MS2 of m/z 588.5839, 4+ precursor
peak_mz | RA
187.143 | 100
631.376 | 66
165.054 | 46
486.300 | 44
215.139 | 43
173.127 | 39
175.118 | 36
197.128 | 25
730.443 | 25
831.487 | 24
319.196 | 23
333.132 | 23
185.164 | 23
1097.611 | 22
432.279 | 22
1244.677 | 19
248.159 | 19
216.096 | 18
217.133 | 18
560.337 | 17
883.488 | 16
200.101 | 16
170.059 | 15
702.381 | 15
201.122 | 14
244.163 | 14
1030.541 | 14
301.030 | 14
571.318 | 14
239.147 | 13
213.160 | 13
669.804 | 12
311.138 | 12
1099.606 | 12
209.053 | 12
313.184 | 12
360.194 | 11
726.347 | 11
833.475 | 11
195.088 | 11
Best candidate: TLSQLKPSLEFYLTVAQLATK (confidence 99%)
Modified residues: none
Elemental formula: C109H179N25O32
Calculated monoisotopic mass: 2350.3148 Da
Error: -3.5 ppm
Protein: Uncharacterized protein (NITMOv2_0210, A0A0K2G711)
Residues: 119-139
Measured neutral mass: 2350.306 Da
Ion assignments: 187.143 (a2), 631.376 (y6), 215.139 (b2), 173.127 (int LS-CO), 197.128 (b2-H2O), 730.443 (y7), 831.487 (y8), 319.196 (y3), 1097.611 (b10), 432.279 (y4), 1244.677 (b11), 248.159 (y2), 216.096 (int SQ), 560.337 (y5), 200.101 (int AQ), 201.122 (int LS), 311.138 (int FY), 313.184 (int KPS)

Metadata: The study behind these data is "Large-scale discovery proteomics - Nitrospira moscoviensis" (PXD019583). The origin of the sample is Nitrospira moscoviensis. Recorded for this sample: run type: fraction series; strain: M-1; genome: NZ_CP011801.1; material: cells; medium: NOB mineral salts medium with nitrite; setting: membrane bioreactor, steady state; extract: soluble protein fraction, high pH reversed-phase fractionated; fraction: high pH fraction 8. Cleavage enzyme: trypsin. For these measurements the instrument was Q Exactive.